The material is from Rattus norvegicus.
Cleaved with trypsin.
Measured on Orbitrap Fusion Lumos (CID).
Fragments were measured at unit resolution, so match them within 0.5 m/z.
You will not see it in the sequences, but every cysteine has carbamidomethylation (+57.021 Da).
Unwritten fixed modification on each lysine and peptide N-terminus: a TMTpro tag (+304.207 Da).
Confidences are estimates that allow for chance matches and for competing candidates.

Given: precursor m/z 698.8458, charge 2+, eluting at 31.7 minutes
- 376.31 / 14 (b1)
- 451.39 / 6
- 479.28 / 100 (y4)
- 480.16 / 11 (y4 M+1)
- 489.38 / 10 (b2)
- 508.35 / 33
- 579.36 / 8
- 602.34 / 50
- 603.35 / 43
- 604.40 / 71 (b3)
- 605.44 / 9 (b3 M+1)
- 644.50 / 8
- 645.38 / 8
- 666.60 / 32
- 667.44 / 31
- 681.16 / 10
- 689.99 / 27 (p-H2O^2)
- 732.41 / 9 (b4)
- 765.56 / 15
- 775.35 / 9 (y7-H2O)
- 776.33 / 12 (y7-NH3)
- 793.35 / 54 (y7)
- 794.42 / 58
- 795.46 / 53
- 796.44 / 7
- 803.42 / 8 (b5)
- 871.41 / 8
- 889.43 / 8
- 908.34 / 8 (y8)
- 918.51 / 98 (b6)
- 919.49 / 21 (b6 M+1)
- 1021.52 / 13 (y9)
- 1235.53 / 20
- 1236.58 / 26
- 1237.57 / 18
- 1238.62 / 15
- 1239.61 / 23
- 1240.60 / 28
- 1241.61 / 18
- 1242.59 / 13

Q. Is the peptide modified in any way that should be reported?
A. None.

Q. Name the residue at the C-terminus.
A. R = arginine.

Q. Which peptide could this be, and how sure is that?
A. ALDQADSGCR
ID confidence: 0.99
Lower-ranked matches: none close

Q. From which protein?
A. Mitochondrial dynamics protein MID51 (Mief1, Q5XIS8), residues 351 to 360 (shared; other genes: 1).

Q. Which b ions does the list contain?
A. b1, b2, b3, b4, b5 and b6.

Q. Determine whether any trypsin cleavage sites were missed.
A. There are none.

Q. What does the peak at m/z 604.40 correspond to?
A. You are looking at b3 at m/z 604.40, which corresponds to the first 3 residues (ALD), charge 1+.